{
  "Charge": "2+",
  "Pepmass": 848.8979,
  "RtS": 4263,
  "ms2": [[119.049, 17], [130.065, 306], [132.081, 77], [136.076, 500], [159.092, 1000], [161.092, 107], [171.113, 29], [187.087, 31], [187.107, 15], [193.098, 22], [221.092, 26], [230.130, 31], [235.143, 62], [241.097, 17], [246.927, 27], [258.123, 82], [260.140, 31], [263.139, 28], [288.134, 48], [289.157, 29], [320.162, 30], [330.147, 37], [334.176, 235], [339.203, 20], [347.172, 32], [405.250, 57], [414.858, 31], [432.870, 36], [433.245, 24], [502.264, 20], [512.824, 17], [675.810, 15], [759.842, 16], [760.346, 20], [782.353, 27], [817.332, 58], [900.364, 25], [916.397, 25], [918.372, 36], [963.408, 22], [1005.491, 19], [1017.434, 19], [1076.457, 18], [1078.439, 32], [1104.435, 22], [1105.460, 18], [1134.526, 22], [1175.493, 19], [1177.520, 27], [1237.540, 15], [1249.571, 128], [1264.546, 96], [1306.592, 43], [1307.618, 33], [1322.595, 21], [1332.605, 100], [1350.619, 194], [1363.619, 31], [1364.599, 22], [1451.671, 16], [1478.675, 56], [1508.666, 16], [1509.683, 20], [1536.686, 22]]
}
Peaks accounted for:
imm(W): 159.092
imm(Y): 136.076
b3: 334.176
b12: 1350.619
b11: 1249.571
y2: 161.092
b12-H2O: 1332.605
y11: 1264.546
int. WA: 258.123
int. YV-CO: 235.143
a4: 405.250
int. TW: 288.134
y9: 1078.439
y3: 347.172
int. TW-CO: 260.140
y12: 1363.619
int. WA-CO: 230.130
int. GYV: 320.162
b2: 171.113
int. YV: 263.139
y10: 1177.520
int. GY: 221.092
b4: 433.245
y8: 963.408
int. GY-CO: 193.098
b13: 1536.686
b10: 1134.526
b13-NH3++: 760.346
b5-H2O: 502.264
b9: 1005.491
y13-H2O: 1508.666
b13-H2O++: 759.842
int. VS: 187.107
b12++: 675.810
Peptide call: LGYVSVDRDEDTWAA
ID confidence: 99%
Other contenders: n/a
Formula: C74H109N19O27 | Protein: Porin (DFE_1517, A0A2Z6AYH9) | Residues: 407-421 | Species: Desulfovibrio ferrophilus | Measured neutral mass: 1695.781 Da | Specificity: one end was not made by the enzyme

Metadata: Organism(s): Desulfovibrio ferrophilus. Sample conditions: strain: IS5; material: whole cells. Digest: trypsin. The experiment used Q Exactive HF as its mass spectrometer.